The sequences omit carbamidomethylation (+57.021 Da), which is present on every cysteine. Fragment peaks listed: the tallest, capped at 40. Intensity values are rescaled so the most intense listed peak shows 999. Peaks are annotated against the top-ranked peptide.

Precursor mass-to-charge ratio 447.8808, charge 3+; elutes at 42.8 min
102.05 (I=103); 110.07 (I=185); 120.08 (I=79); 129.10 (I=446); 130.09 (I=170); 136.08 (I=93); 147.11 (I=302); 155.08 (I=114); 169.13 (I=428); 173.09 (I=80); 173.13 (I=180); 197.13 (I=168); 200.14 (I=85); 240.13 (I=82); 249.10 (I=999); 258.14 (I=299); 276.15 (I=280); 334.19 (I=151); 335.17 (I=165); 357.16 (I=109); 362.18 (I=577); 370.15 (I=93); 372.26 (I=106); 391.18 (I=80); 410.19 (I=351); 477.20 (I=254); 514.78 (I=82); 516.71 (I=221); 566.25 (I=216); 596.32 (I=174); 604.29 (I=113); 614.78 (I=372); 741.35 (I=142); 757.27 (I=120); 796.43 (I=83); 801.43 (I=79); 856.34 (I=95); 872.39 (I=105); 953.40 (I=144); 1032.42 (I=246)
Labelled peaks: 102.05 [E immonium], 110.07 [H immonium], 129.10 [y1-H2O], 130.09 [y1-NH3], 147.11 [y1], 169.13 [int. PV-CO], 197.13 [int. PV], 258.14 [y2-H2O], 276.15 [y2], 357.16 [int. PVC], 391.18 [y3], 410.19 [y10^3], 516.71 [y8^2], 566.25 [y9^2], 604.29 [y5], 614.78 [y10^2], 741.35 [y6], 872.39 [y7], 1032.42 [y8]
Best candidate: IPVCMHNVDEK [0.99]
Modified residues: only the fixed ones | Elemental formula: C56H92N16O18S2 | Calculated monoisotopic mass: 1340.6217 Da | Precursor error: -0.8 ppm | Bonds covered: 9 of 10 | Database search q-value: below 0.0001 | Protein: L-fucose isomerase (fucI, A0A6N2UPT3)

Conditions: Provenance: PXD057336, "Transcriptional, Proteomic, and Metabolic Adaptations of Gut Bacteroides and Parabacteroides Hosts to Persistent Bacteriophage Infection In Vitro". Proteins were digested with trypsin. Fragment spectra were generated by HCD and measured on Orbitrap Exploris 480.